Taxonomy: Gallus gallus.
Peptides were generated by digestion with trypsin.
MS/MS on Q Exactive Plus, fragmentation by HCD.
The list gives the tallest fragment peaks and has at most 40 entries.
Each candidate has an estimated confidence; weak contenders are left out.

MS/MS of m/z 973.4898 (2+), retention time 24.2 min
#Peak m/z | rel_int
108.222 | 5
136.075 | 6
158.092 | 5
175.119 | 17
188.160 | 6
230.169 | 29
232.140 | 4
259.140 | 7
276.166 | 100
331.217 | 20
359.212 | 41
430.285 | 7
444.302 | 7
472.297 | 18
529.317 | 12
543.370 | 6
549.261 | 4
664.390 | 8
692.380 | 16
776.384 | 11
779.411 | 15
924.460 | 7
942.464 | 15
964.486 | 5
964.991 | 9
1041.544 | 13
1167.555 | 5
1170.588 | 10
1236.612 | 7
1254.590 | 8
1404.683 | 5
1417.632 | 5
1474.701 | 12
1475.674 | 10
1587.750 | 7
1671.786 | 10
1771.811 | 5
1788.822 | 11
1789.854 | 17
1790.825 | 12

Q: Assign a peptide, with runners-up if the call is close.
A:
  (tmt)-ELGYSYVELNASDTR | 99%

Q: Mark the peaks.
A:
175.119 → y1 +R
276.166 → y2 +T
549.261 → y5 +ASD
776.384 → y7 +LN
1167.555 → y10 +YVE
1254.590 → y11 +S
1587.750 → y14 +LGY
359.212 → b1 +(tmt)-E
472.297 → b2 +L
529.317 → b3 +G
692.380 → b4 +Y
779.411 → b5 +S
942.464 → b6 +Y
1041.544 → b7 +V
1170.588 → b8 +E
158.092 → y1-NH3
259.140 → y2-NH3
924.460 → b6-H2O
331.217 → a1
444.302 → a2
664.390 → a4
964.486 → precursor-H2O^2
136.075 → imm(Y)
230.169 → cleaved tag
964.991 → precursor-H2O^2 13C

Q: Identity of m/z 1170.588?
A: Peak m/z 1170.588 -> b8: the first 8 residues (ELGYSYVE), charge 1+.

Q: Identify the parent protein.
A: Replication factor C subunit 1 (RFC1, A0A8V0YSN6), residues 674 to 688; the same sequence is also encoded elsewhere (other genes: 1).

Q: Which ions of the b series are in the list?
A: b1, b2, b3, b4, b5, b6, b7 and b8.

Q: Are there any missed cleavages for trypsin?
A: Zero missed sites.